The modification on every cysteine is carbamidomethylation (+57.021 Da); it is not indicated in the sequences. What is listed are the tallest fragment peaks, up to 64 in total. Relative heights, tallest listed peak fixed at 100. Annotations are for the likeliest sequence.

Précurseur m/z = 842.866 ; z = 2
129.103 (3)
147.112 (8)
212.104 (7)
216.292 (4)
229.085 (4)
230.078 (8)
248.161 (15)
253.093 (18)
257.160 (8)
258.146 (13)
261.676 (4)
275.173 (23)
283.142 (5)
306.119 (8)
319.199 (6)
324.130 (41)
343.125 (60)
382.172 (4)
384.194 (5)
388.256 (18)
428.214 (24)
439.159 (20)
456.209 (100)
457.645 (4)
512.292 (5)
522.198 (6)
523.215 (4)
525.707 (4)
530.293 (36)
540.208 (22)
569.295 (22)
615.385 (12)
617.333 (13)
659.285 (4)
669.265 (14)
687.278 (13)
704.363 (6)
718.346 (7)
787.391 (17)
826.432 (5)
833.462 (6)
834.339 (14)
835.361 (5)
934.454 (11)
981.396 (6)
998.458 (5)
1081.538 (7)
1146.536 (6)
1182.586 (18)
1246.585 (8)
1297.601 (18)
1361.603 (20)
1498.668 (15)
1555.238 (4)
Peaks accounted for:
y1 +K	147.112
y2 +T	248.161
y3 +A	319.199
y5 +PN	530.293
y6 +S	617.333
y7 +S	704.363
y9 +FM(ox)	998.458
y11 +TF	1246.585
y12 +D	1361.603
y13 +H	1498.668
b3 +DAH	324.130
b4 +D	439.159
b5 +T	540.208
b6 +F	687.278
b7 +F	834.339
b8 +M(ox)	981.396
y1-H2O	129.103
y5-H2O	512.292
y8-CH4SO	787.391
y10-CH4SO	1081.538
y11-CH4SO	1182.586
y12-CH4SO	1297.601
b3-H2O	306.119
b5-H2O	522.198
b6-H2O	669.265
b9-H2O++	525.707
a6	659.285
internal PNA	283.142
ID: DAHDTFFM(ox)SSPNATK (prob. 0.99)
Chemical formula: C72H105N19O26S; Backbone bonds with an ion: 12 of 14; Source protein: phenylalanine--tRNA ligase (LOC113496381, A0A7E5VSX5); Protein positions: 266-280; Species: Trichoplusia ni; Measured neutral mass: 1683.717 Da; Residues whose order the peaks leave open: D1-A2, P11-N12

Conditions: Organisms in this study: Spodoptera frugiperda and Trichoplusia ni. Sample conditions: strain: High Five; material: cells; extract: tryptic peptides, high pH reversed-phase prefractionated; method: MaxQuant Andromeda peak list, HCD FTMS. The peptides come from proteins digested with trypsin. These are deconvoluted peaks, so an ion of higher charge, the precursor included, can appear at its 1+ m/z.